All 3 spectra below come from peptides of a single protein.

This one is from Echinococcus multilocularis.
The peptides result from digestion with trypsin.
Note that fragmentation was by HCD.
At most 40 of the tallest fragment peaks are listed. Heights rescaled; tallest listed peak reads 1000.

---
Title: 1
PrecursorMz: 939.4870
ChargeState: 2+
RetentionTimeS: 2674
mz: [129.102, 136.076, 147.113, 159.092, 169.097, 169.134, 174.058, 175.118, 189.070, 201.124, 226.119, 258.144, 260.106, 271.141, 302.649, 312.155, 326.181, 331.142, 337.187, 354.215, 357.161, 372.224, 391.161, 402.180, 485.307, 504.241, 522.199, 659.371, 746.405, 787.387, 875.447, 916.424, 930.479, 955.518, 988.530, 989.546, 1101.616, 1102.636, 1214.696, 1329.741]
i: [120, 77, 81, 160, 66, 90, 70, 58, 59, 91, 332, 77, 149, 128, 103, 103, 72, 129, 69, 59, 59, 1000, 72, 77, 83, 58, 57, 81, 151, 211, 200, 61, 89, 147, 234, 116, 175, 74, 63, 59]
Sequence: AAMGAFDLLIESSSLPQK
Probability: 99%
Matched peaks: y3 at 372.224; int PQ at 226.119; y9 at 988.530; y8 at 875.447; y10 at 1101.616; y7 at 746.405; int AMG at 260.106; b4 at 331.142; y1-H2O at 129.102; int SL at 201.124; p-H2O++ at 930.479; y4 at 485.307; y6 at 659.371; y1 at 147.113; b5 at 402.180; y2-NH3 at 258.144; int GAFD at 391.161; y11 at 1214.696; int MG at 189.070; y3-H2O at 354.215

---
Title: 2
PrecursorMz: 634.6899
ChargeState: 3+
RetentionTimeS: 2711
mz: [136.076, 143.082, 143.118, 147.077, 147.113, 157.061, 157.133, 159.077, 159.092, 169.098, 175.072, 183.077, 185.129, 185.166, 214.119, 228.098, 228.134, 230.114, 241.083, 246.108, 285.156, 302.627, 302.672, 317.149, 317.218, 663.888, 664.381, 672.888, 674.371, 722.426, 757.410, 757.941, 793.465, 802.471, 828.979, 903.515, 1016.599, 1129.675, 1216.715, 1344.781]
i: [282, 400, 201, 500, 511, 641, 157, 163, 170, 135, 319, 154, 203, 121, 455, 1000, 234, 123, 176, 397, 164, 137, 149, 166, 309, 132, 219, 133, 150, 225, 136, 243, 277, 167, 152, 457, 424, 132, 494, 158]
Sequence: SSAAAAVQSLITKELDGIK
Probability: 99%
Matched peaks: b3-H2O at 228.098; b2-H2O at 157.061; y1 at 147.113; a2 at 147.077; y11 at 1216.715; y8 at 903.515; int AAA at 214.119; y9 at 1016.599; int AA at 143.082; b3 at 246.108; b2 at 175.072; y3 at 317.218; y15++ at 793.465; y14++ at 757.941; int VQ at 228.134; y13++ at 722.426; y12-NH3++ at 664.381; y7 at 802.471; b4 at 317.149; int AAAA at 285.156; int SA at 159.077; y12 at 1344.781; y16++ at 828.979; y6 at 674.371; y12++ at 672.888; y10 at 1129.675; y12-H2O++ at 663.888; int SAA at 230.114

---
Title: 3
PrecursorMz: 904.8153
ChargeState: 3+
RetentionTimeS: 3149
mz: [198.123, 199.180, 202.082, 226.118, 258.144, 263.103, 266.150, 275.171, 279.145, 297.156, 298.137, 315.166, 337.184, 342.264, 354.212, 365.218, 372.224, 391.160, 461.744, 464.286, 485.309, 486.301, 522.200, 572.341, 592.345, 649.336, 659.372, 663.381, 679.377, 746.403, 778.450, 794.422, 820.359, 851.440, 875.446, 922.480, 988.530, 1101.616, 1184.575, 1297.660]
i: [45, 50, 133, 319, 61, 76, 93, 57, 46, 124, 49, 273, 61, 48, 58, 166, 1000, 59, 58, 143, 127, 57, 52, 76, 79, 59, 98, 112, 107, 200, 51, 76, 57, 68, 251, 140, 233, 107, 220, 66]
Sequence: NSLPPAVVGAAMGAFDLLIESSSLPQK
Probability: 99%
Matched peaks: y3 at 372.224; int PQ at 226.118; b3 at 315.166; y8 at 875.446; y9 at 988.530; y7 at 746.403; int PPAV at 365.218; int PPAVV at 464.286; b2 at 202.082; y4 at 485.309; b3-H2O at 297.156; b7 at 679.377; y10 at 1101.616; y6 at 659.372; int PPA at 266.150; y5 at 572.341; int FD at 263.103; y15-NH3++ at 794.422; y2-NH3 at 258.144; int GAFD at 391.160; y3-H2O at 354.212; y2 at 275.171; b8 at 778.450; b3-NH3 at 298.137; int PQ-CO at 198.123

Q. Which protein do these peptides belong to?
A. 2 amino 3 ketobutyrate coenzyme A ligase (EmuJ_000107200, A0A087VY86).

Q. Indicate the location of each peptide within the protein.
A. SSAAAAVQSLITKELDGIK (22-40), NSLPPAVVGAAMGAFDLLIESSSLPQK (297-323), AAMGAFDLLIESSSLPQK (306-323).

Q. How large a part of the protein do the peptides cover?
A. 46/421 residues (11%).